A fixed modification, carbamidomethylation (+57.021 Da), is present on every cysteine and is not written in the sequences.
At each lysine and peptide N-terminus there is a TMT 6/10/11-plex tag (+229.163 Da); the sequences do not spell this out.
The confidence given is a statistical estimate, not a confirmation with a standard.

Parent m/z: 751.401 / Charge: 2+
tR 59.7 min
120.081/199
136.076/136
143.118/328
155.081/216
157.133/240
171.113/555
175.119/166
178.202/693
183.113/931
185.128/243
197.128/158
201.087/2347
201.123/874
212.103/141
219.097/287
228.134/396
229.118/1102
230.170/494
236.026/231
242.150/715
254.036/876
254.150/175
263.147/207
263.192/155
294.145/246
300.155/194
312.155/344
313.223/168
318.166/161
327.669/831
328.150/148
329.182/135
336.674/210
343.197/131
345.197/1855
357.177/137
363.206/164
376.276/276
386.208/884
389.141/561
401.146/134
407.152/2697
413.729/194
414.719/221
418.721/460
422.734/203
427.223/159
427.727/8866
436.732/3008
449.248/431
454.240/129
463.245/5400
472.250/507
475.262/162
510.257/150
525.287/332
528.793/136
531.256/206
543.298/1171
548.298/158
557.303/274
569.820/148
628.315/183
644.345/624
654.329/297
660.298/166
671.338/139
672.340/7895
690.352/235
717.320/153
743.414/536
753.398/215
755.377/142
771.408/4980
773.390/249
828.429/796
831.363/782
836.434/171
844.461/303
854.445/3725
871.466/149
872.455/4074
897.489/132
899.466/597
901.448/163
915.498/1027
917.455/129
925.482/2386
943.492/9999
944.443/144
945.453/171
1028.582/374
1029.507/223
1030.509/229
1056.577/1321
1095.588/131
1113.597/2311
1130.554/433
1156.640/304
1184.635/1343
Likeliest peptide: DPTEVTAIGAVEA [0.99]
Calculated mass: 1500.7874 Da | Share of listed intensity explained: 60% | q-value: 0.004 | Precursor neutral mass: 1500.787 Da
Annotation:
| m/z | ion |
|---|---|
| 143.118 | int(IG-CO) |
| 157.133 | int(AI-CO) |
| 171.113 | int(IG) |
| 183.113 | int(VT-H2O) |
| 185.128 | int(AI) |
| 201.087 | y2-H2O |
| 201.123 | int(VT) |
| 219.097 | y2 |
| 228.134 | int(GAV) |
| 229.118 | int(EV) |
| 230.170 | intact tag |
| 242.150 | int(AIG) |
| 300.155 | y3-H2O |
| 318.166 | y3 |
| 328.150 | int(PTE) |
| 343.197 | int(TAIG) |
| 345.197 | b1 |
| 357.177 | int(GAVE) |
| 525.287 | b3-H2O |
| 543.298 | b3 |
| 644.345 | a4 |
| 654.329 | b4-H2O |
| 672.340 | b4 |
| 743.414 | a5 |
| 753.398 | b5-H2O |
| 771.408 | b5 |
| 844.461 | a6 |
| 854.445 | b6-H2O |
| 872.455 | b6 |
| 915.498 | a7 |
| 925.482 | b7-H2O |
| 943.492 | b7 |
| 1028.582 | a8 |
| 1056.577 | b8 |
| 1095.588 | b9-H2O |
| 1113.597 | b9 |
| 1156.640 | a10 |
| 1184.635 | b10 |

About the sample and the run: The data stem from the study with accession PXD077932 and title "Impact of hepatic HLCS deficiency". The sample comes from Mus musculus. The sample: run type: fraction series; material: liver; genotype: Hlcs floxed; time: 24 h fasted; tmt mix: eGFP-injected control and iCre-injected Hlcs liver knockout; fraction: 23. Proteolysis: trypsin. Which instrument and fragmentation? Orbitrap Fusion Lumos and HCD.